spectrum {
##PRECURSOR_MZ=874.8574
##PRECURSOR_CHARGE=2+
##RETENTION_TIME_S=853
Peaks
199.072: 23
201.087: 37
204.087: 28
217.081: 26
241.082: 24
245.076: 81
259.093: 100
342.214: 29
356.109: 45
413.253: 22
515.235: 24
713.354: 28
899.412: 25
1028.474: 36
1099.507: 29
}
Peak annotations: 342.214 is b4 | 413.253 is b5 +A | 713.354 is b9 | 899.412 is b11 +GE | 1028.474 is b12 +E | 1099.507 is b13 +A | 259.093 is y2-H2O | 201.087 is internal-EA | 217.081 is internal-ED-CO | 245.076 is internal-ED
Sequence: KAAAAAGGDGEEAEEDEE
ID confidence: 90%
PTMs: none | Elemental formula: C68H105N19O35 | Matched intensity: 74% | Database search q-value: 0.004 | Protein: 40S ribosomal protein S9 (AFUA_3G06970, Q4WWT2) | Location: 220-237 | Precursor neutral mass: 1747.700 Da | Stretches of unproven order: K1-A4, A6-D9, G10-E11, E14-E18

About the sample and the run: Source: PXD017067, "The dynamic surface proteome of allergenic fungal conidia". Live conidia washed in ammonium bicarbonate, shaved with trypsin for 5 min, filtered and dried; secreted proteins purified by C4 SPE and digested. Nano-RSLC C18 reversed-phase, Q Exactive Plus/HF, positive mode, Top10 DDA with HCD. The sample: material: resting conidia. Protease for the digest: trypsin.